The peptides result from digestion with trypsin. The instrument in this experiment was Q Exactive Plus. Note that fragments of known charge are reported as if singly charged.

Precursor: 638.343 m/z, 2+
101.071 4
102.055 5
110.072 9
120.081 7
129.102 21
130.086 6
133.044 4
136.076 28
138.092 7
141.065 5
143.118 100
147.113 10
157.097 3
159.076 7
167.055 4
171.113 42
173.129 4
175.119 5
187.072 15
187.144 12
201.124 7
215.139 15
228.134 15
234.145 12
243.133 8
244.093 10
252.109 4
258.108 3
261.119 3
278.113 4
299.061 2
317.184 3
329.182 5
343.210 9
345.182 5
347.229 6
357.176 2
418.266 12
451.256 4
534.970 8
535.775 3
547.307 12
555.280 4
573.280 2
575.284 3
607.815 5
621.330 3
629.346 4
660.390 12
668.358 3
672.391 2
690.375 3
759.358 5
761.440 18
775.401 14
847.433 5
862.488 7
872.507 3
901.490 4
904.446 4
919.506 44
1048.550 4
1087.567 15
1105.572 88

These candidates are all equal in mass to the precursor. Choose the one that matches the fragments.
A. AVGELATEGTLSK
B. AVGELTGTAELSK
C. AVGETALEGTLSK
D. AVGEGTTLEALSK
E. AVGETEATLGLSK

Answer: D, AVGEGTTLEALSK. Number of matched b and y ions: 9 for A, 10 for B, 9 for C, 14 for D and 10 for E.

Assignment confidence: near certain
Ion assignments:
  102.055 E immonium
  129.102 y1-H2O+
  130.086 y1-NH3+
  141.065 internal GT-H2O
  143.118 a2+
  147.113 y1+
  157.097 internal VG
  159.076 internal GT
  171.113 b2+
  173.129 internal LS-CO
  187.072 internal GE
  187.144 internal TL-CO
  201.124 internal LS
  215.139 internal TL
  228.134 b3+
  234.145 y2+
  243.133 internal LE
  244.093 internal GEG
  329.182 a4+
  347.229 y3+
  357.176 b4+
  418.266 y4+
  451.256 y9-H2O++
  547.307 y5+
  660.390 y6+
  761.440 y7+
  862.488 y8+
  901.490 y9-H2O+
  919.506 y9+
  1048.550 y10+
  1087.567 y11-H2O+
  1105.572 y11+